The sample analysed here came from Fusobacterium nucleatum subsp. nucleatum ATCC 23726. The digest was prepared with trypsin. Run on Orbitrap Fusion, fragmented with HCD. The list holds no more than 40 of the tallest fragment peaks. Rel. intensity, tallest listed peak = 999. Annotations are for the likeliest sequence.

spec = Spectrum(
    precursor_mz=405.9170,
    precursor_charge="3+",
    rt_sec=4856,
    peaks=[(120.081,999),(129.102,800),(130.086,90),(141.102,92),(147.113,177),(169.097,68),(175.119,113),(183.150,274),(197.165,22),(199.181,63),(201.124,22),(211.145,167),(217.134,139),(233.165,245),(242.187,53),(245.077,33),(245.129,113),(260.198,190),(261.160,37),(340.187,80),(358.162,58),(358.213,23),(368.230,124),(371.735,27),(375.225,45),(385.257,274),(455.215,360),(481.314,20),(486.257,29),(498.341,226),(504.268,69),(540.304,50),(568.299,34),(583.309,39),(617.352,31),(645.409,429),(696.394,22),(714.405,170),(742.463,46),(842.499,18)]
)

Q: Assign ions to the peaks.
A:
Imm-F: 120.081
y1-H2O: 129.102
y1-NH3: 130.086
y1: 147.113
a2: 233.165
y2-H2O: 242.187
y2: 260.198
b2: 261.160
internal PIE: 340.187
internal IED: 358.162
y3: 375.225
internal PIED: 455.215
y4-H2O: 486.257
y4: 504.268
internal PIEDI: 568.299
y5: 617.352
y6-H2O: 696.394
y6: 714.405
y7: 842.499

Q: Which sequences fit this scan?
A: FIIKPIEDIK - 99%

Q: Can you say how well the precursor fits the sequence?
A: Taking 405.9164 as the calculated m/z, the error equals +1.4 ppm.

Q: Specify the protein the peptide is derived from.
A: Radical SAM domain protein (HMPREF0397_0692, D5RBV7), residues 43 to 52.

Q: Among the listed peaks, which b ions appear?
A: b2.